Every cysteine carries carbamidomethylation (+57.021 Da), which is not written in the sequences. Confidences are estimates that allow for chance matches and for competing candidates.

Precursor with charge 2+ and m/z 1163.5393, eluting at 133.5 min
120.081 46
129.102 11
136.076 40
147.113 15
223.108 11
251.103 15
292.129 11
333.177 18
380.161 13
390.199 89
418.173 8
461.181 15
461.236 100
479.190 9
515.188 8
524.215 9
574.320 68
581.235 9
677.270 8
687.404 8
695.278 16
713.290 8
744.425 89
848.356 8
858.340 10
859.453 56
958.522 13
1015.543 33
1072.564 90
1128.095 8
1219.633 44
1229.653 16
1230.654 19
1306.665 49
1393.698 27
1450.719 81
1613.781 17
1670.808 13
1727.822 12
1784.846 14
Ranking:
1) YSFGSGGGYGSSFGGVDGLLAGGEK (0.99)
Modifications: none | Chemical formula: C103H148N26O36 | Protein match: Keratin, type I cytoskeletal 17 (KRT17, Q04695) | Position in protein: 61-85 | Observed mass: 2325.064 Da | Residues the ladder does not order: Y1-S2, F3-S5, G23-E24
Peak identities: imm F = 120.08, y1-H2O = 129.10, imm Y = 136.08, y1 = 147.11, a2 = 223.11, b2 = 251.10, int(SFG) = 292.13, y3 = 333.18, b3-H2O = 380.16, y4 = 390.20, y5 = 461.24, b5-H2O = 524.22, y6 = 574.32, b6-H2O = 581.24, y7 = 687.40, b8-H2O = 695.28, b8 = 713.29, y8 = 744.43, b9-H2O = 858.34, y9 = 859.45, y10 = 958.52, y11 = 1015.54, y12 = 1072.56, y13 = 1219.63, y14 = 1306.67, y15 = 1393.70, y16 = 1450.72, y17 = 1613.78, y18 = 1670.81, y19 = 1727.82, y20 = 1784.85

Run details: organism=Homo sapiens. The sample: material: stimulated saliva; extract: LysC and trypsin digest; method: nano-LC C18 reversed phase, Q Exactive HF, top12 DDA HCD. Fragmentation used: HCD.